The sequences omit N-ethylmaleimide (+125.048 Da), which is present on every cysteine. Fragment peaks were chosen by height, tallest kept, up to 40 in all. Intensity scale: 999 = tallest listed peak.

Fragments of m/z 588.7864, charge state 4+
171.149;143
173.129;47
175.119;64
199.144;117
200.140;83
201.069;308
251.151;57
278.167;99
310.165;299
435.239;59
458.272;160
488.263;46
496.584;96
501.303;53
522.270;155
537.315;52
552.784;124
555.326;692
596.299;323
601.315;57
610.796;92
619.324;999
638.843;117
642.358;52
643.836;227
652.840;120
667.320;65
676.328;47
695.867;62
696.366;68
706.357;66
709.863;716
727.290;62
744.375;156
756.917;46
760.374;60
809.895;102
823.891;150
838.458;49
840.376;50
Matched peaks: 171.149 a2, 175.119 y1, 199.144 b2, 251.151 internal-LH, 278.167 y5-CH4SO++, 310.165 y5++, 435.239 y3, 458.272 y4-CH4SO, 488.263 b8++, 522.270 y4, 552.784 b9++, 555.326 y5-CH4SO, 596.299 b10++, 601.315 y5-H2O, 619.324 y5, 642.358 y6-CH4SO, 643.836 b11-H2O++, 652.840 b11++, 706.357 y6, 709.863 b12++, 823.891 b13++, 838.458 b7
Best match: VVLHNQFHESINCSPSIM[Oxidation]R
Estimated confidence: 99%
Elemental formula: C101H158N30O31S2
Intensity explained: 75%
Observed mass: 2351.116 Da
Order not shown by the fragments: L3-F7, I17-M18

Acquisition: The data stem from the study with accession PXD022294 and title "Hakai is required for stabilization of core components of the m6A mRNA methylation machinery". Species sampled: Drosophila melanogaster. Recorded for this sample: strain: S2R+; material: cells; genotype: control knockdown (lacZ dsRNA). The digesting enzyme was trypsin. MS/MS on Q Exactive Plus, fragmentation by HCD.